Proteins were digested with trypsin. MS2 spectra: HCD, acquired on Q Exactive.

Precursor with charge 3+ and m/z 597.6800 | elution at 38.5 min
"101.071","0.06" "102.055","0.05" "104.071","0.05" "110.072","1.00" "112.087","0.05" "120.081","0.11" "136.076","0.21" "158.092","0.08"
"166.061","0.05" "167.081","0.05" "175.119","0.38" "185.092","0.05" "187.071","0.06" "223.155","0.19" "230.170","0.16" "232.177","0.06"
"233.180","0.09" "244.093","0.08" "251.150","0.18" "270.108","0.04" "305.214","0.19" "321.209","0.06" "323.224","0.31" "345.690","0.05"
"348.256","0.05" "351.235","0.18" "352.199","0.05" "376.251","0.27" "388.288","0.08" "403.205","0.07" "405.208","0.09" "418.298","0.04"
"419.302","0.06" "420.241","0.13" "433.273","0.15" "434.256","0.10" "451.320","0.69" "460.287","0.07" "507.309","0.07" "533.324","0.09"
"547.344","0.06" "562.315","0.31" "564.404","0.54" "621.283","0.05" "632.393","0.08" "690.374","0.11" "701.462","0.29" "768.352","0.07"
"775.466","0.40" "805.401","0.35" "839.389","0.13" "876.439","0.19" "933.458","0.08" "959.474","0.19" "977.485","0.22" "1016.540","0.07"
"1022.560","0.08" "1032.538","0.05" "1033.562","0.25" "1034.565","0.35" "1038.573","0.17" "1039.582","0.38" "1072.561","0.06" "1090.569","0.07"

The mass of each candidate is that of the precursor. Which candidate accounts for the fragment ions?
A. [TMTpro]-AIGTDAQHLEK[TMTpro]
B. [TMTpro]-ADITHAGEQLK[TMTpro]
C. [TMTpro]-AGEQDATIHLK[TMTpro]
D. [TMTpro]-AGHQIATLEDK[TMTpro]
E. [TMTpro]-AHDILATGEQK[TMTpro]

Select C ([TMTpro]-AGEQDATIHLK[TMTpro]). Matched b and y ions stand at 2 for A, 3 for B, 12 for C, 3 for D and 2 for E.

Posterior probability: 99%
Assigned peaks: 101.071 [Imm-Q], 102.055 [Imm-E], 110.072 [Imm-H], 187.071 [int(GE)], 223.155 [int(IH-CO)], 244.093 [int(QD)], 251.150 [int(IH)], 305.214 [intact tag], 348.256 [a1+], 351.235 [y3++], 352.199 [int(TIH)], 376.251 [b1+], 433.273 [b2+], 451.320 [y1+], 562.315 [b3+], 564.404 [y2+], 690.374 [b4+], 701.462 [y3+], 805.401 [b5+], 876.439 [b6+], 959.474 [b7-H2O+], 977.485 [b7+], 1072.561 [b8-H2O+], 1090.569 [b8+]